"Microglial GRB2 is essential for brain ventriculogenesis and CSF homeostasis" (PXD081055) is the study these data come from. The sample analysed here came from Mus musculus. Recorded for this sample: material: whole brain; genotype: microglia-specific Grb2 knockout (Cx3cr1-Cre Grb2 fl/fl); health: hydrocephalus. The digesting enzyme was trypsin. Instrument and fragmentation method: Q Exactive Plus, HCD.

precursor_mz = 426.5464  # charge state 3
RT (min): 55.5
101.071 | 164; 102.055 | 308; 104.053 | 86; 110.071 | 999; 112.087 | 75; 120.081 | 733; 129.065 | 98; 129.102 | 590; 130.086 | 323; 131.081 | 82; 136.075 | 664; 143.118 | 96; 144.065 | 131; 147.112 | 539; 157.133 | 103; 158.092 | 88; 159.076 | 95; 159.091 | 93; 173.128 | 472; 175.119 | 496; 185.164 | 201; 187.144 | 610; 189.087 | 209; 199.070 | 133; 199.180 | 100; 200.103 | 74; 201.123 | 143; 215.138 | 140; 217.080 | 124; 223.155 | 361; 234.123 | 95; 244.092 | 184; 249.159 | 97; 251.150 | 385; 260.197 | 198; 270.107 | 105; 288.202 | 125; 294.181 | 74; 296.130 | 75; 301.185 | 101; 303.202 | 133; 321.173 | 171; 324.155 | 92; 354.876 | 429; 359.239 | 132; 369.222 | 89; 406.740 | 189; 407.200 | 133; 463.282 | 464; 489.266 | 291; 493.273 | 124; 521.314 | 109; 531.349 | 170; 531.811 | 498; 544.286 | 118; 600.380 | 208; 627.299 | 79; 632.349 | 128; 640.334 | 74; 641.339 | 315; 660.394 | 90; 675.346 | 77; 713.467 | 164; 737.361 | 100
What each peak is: 147.11 -> y1 +K, 260.20 -> y2 +L, 187.14 -> y3++ +L, 531.35 -> y5 +SA, 660.39 -> y6 +E, 217.08 -> b2 +DT, 129.10 -> y1-H2O, 130.09 -> y1-NH3, 199.07 -> b2-H2O, 270.11 -> b3-H2O, 189.09 -> a2, 102.06 -> imm(E)
Best match: DTAGDASESALLK - 0.99
Modified residues: none
Chemical formula: C52H88N14O23
Bond coverage: 6 of 12
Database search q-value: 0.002
Precursor neutral mass: 1276.617 Da
Stretches of unproven order: D1-T2, A3-S7, S9-A10